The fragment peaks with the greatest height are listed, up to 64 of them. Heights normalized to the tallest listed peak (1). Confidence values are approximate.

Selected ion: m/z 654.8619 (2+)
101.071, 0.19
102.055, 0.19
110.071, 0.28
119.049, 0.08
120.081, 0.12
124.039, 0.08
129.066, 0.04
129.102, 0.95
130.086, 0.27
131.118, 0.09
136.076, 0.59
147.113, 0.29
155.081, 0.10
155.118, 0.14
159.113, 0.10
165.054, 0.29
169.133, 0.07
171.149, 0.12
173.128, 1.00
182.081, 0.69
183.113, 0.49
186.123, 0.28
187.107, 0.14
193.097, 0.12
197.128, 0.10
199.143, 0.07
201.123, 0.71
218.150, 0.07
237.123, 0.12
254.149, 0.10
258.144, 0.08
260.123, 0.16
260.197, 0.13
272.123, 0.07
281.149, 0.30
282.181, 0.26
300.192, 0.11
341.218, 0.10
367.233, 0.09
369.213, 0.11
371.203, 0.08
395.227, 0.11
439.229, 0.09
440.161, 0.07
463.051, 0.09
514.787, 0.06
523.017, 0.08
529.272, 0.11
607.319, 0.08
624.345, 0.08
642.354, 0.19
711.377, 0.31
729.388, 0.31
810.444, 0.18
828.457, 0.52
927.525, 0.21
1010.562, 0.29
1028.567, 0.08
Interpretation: GKGQGTLSVVTVY
Confidence in the match: near certain
Other candidates: n/a
Mods: none | Elemental formula: C58H97N15O19 | Monoisotopic mass: 1307.7085 Da | Error: +0.6 ppm | Matched intensity: 40% | Backbone bonds with an ion: 9 of 12 | Specificity: one end was not made by the enzyme | Residues whose order the peaks leave open: G1-K2, G3-Q4, G5-T6
Fragment assignments: 182.081 [y1], 136.076 [imm(Y)], 828.457 [b9], 729.388 [b8], 711.377 [b8-H2O], 281.149 [y2], 1010.562 [b11-H2O], 186.123 [b2], 282.181 [int(LSV-H2O)], 927.525 [b10], 101.071 [imm(Q)], 642.354 [b7], 810.444 [b9-H2O], 529.272 [b6], 300.192 [int(LSV)], 624.345 [b7-H2O], 1028.567 [b11], 371.203 [b4], 514.787 [b11²⁺]

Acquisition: The sample material stems from Rattus norvegicus. The protein sample was treated with trypsin for digestion.